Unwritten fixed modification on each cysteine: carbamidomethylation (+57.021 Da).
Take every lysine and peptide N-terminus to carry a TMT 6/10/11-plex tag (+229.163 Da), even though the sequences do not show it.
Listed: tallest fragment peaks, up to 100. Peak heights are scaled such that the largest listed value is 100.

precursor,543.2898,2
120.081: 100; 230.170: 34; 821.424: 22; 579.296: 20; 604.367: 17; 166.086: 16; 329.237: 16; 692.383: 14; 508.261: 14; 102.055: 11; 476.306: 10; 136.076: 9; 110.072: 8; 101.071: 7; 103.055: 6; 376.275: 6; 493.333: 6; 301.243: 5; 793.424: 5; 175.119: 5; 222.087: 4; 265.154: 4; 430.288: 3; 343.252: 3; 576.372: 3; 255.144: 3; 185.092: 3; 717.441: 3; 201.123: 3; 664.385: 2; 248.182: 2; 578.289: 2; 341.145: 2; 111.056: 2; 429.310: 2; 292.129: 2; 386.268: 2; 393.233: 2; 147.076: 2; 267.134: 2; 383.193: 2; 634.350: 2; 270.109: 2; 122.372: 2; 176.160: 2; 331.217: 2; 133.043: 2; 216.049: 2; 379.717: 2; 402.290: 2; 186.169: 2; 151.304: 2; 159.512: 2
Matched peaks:
- 166.086: y1+
- 265.154: y2+
- 393.233: b1+
- 508.261: b2+
- 579.296: b3+
- 692.383: b4+
- 821.424: b5+
- 664.385: a4+
- 793.424: a5+
- 102.055: imm. E
- 120.081: imm. F
- 136.076: imm. Y
- 230.170: whole tag
Proposed peptide: YDALEVF
Assignment confidence: firm, 98%
Alternatives: none in contention
Molecular formula: C49[13C]4H77N8[15N]O15
Precursor mass error: +0.6 ppm
Matched intensity: 62%
Backbone bonds with an ion: 6 of 6
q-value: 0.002
Source protein: Procollagen C-endopeptidase enhancer (PCOLCE, A0A8C0YXT5)
Residues: 92-98
Organism: Canis lupus
Peptide ends: one end was not made by the enzyme
Residues the ladder does not order: none

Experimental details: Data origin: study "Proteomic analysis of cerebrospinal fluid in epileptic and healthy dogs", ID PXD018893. The sample was prepared from Canis lupus familiaris. The sample: material: cerebrospinal fluid. Protease: trypsin. Measurements were performed with Q Exactive Plus as the instrument.